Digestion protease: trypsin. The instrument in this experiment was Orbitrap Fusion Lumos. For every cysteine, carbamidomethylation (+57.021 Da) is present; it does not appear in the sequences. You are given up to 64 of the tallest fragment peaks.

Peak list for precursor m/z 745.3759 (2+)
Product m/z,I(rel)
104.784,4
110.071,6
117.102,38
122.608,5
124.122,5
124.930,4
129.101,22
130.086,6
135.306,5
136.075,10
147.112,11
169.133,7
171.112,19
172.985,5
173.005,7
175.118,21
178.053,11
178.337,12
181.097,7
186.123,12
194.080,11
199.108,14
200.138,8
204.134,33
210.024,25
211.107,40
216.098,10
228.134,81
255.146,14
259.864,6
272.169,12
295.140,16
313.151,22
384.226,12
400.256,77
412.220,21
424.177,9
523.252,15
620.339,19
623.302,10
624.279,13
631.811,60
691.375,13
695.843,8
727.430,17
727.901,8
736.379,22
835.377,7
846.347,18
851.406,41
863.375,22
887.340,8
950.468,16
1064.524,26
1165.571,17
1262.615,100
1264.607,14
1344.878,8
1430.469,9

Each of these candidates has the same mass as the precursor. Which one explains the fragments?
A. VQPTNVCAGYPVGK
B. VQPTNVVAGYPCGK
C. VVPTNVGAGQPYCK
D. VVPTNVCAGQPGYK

A

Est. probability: 0.99
Explained peaks: 147.112 (y1), 204.134 (y2), 400.256 (y4), 620.339 (y6), 691.375 (y7), 851.406 (y8), 950.468 (y9), 1064.524 (y10), 1165.571 (y11), 1262.615 (y12), 631.811 (y12^2), 695.843 (y13^2), 228.134 (b2), 129.101 (y1-H2O), 130.086 (y1-NH3), 186.123 (y2-H2O), 623.302 (y12-NH3^2), 211.107 (b2-NH3), 523.252 (b5-NH3), 200.138 (a2), 171.112 (int. PT-CO), 181.097 (int. PT-H2O), 199.108 (int. PT), 216.098 (int. TN), 295.140 (int. PTN-H2O), 313.151 (int. PTN), 412.220 (int. PTNV), 136.075 (imm(Y))